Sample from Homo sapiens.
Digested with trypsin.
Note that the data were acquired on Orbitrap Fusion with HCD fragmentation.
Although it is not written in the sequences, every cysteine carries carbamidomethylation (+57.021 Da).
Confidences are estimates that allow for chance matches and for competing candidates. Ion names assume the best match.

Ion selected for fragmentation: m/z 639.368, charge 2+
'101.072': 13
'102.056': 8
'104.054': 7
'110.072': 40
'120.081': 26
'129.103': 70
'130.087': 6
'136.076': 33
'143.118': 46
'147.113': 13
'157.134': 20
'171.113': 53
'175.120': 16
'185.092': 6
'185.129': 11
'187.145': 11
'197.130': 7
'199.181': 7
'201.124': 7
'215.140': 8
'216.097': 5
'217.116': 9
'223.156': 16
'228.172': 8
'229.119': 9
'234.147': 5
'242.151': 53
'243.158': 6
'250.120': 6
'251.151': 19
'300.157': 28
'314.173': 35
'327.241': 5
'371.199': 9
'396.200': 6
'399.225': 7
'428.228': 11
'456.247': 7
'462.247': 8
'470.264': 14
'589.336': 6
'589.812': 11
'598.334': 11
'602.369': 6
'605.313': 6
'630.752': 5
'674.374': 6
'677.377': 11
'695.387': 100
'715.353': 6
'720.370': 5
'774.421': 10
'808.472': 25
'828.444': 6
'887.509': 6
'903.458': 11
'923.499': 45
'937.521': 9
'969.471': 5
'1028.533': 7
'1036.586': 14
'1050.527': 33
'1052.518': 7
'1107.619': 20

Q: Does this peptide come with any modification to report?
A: No.

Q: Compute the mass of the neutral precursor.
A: The expression (m/z − 1.00728) × 2 evaluates to 1276.721 Da.

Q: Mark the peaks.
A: imm(H) at 110.072, y1-H2O at 129.103, y1-NH3 at 130.087, a2 at 143.118, y1 at 147.113, AI-CO internal at 157.134, b2 at 171.113, AI internal at 185.129, ID-CO internal at 201.124, y2-NH3 at 217.116, ID internal at 229.119, y2 at 234.147, b3 at 242.151, AID internal at 300.157, VAID internal at 399.225, y4 at 428.228, PGLGH internal at 462.247, b5 at 470.264, y6 at 598.334, y7-H2O at 677.377, y7 at 695.387, y8 at 808.472, y9 at 923.499, y10 at 1036.586, y11 at 1107.619

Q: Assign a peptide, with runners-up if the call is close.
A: AVAIDLPGLGHSK [confident]